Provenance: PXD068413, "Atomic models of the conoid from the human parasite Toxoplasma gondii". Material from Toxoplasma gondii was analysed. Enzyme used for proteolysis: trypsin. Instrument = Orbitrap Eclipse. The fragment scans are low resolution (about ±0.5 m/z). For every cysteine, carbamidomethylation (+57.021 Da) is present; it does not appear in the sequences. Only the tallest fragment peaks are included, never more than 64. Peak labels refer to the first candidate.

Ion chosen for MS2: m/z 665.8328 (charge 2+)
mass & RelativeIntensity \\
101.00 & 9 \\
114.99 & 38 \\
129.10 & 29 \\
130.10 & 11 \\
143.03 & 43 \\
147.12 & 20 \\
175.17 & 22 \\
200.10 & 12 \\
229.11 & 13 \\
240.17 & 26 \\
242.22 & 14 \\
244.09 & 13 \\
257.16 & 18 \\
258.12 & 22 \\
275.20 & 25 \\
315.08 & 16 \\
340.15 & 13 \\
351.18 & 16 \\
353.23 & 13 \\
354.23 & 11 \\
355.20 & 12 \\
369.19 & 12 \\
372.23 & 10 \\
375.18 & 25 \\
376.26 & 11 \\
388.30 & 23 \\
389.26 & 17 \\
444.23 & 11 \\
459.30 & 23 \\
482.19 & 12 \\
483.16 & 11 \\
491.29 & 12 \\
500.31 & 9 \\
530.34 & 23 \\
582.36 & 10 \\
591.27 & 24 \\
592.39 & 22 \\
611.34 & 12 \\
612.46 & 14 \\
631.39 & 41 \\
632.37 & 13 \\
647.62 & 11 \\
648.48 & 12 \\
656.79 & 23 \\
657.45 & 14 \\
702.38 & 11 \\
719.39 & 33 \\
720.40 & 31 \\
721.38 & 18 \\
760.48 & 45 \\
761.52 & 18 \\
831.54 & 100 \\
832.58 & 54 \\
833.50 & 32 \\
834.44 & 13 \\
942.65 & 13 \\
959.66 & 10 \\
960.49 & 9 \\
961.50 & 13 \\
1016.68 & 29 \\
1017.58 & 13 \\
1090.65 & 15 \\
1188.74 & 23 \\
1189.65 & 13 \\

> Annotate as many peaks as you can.
y8 = 831.54, y8 iso1 = 832.58, y7 = 760.48, b2 = 143.03, y6 = 631.39, a2 = 114.99, y1-H2O = 129.10, y10 = 1016.68, y2 = 275.20, precursor-H2O^2+ = 656.79, y4 = 459.30, y5 = 530.34, y12 = 1188.74, y3 = 388.30, y1 = 147.12, y7 iso1 = 761.52, y2-H2O = 257.16, b4 = 315.08, y10 iso1 = 1017.58, y6 iso1 = 632.37, y12 iso1 = 1189.65, b6-H2O = 482.19, b3 = 200.10, y9 = 959.66, b5 = 372.23, b6 = 500.31

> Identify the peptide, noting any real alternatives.
AAGDGQAETAALQK
Match confidence: confident, 99%

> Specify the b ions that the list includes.
b2, b3, b4, b5 and b6.

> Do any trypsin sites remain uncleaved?
No.

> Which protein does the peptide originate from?
G protein gamma domain-containing protein (TGME49_252880, S8FDT0), residues 932 to 945.

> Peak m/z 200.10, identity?
mz=200.10; ion=b3; description=the first 3 residues (AAG), charge 1+